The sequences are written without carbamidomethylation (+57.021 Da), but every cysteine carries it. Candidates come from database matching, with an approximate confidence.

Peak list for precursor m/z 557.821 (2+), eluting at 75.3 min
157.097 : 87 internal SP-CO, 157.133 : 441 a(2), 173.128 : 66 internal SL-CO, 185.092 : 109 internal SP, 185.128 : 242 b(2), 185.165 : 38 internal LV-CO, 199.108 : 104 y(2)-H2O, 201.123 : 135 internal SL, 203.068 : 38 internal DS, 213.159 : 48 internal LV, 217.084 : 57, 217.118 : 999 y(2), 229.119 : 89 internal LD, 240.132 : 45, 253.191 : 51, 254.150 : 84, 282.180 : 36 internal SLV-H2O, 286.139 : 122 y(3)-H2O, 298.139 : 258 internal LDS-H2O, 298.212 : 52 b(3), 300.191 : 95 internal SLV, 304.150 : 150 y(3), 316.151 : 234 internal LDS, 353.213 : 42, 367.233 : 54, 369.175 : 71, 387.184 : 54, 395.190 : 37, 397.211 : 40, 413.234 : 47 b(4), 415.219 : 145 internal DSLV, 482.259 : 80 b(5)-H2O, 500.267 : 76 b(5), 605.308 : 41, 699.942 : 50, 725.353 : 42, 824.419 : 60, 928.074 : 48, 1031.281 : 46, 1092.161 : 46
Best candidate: AILDSLVVSPT
Reliability: secure
Mods: none
Cleavages seen: 6 of 10
Organism: Madurella mycetomatis
Neutral mass: 1113.627 Da
Cleavage: one end was not made by the enzyme
Residues whose order the peaks leave open: A1-I2, L6-V8, P10-T11

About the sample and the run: Species of origin: Madurella mycetomatis. The sample: strain: MM55; material: mycelia; treatment: iron limitation; time: 7 days; medium: iron-deplete yeast nitrogen base with glucose and glutamine, pH 6.5; extract: SDS lysate, FASP tryptic digest. Cleavage enzyme: trypsin. Instrument: Q Exactive, HCD.